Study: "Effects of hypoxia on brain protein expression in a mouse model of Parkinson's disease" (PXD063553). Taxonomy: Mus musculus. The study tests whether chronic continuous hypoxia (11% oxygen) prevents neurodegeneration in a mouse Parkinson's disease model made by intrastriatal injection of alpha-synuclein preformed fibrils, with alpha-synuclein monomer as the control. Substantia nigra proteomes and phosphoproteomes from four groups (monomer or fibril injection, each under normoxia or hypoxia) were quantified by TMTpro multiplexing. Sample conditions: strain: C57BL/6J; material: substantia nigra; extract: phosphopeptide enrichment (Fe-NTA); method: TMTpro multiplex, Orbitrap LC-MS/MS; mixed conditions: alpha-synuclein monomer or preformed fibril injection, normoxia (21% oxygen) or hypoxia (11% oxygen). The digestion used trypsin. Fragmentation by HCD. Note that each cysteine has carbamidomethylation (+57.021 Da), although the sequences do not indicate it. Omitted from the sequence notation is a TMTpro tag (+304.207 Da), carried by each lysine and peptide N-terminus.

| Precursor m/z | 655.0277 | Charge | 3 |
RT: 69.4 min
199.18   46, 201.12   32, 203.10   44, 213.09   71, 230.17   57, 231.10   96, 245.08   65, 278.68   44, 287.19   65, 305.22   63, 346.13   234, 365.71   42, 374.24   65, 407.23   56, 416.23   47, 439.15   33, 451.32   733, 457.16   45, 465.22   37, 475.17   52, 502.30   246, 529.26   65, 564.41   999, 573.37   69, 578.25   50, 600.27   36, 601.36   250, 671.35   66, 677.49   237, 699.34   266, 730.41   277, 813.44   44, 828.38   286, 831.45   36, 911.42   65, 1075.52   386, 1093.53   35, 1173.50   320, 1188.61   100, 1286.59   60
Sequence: S(ph)QVETEDLILK (prob. 99%)
Modified residues: phosphorylation on S1
Mass error: +2.1 ppm
Matched intensity: 86%
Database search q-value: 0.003
Protein match: Aquaporin-4 (Aqp4, P55088)
Organism: Mus musculus
Order not shown by the fragments: S1-Q2, T5-D7
Explained peaks:
199.18   46 ?, 201.12   32 ?, 203.10   44 internal ET-CO, 213.09   71 internal ET-H2O, 230.17   57 ?, 231.10   96 internal ET, 245.08   65 internal ED, 278.68   44 ?, 287.19   65 ?, 305.22   63 tag ion, 346.13   234 internal TED, 365.71   42 ?, 374.24   65 ?, 407.23   56 ?, 416.23   47 ?, 439.15   33 ?, 451.32   733 y1, 457.16   45 ?, 465.22   37 ?, 475.17   52 internal ETED, 502.30   246 b2-H3PO4, 529.26   65 ?, 564.41   999 y2, 573.37   69 ?, 578.25   50 ?, 600.27   36 b2, 601.36   250 b3-H3PO4, 671.35   66 a3, 677.49   237 y3, 699.34   266 b3, 730.41   277 b4-H3PO4, 813.44   44 ?, 828.38   286 b4, 831.45   36 b5-H3PO4, 911.42   65 b5-H2O, 1075.52   386 b7-H3PO4, 1093.53   35 ?, 1173.50   320 b7, 1188.61   100 b8-H3PO4, 1286.59   60 b8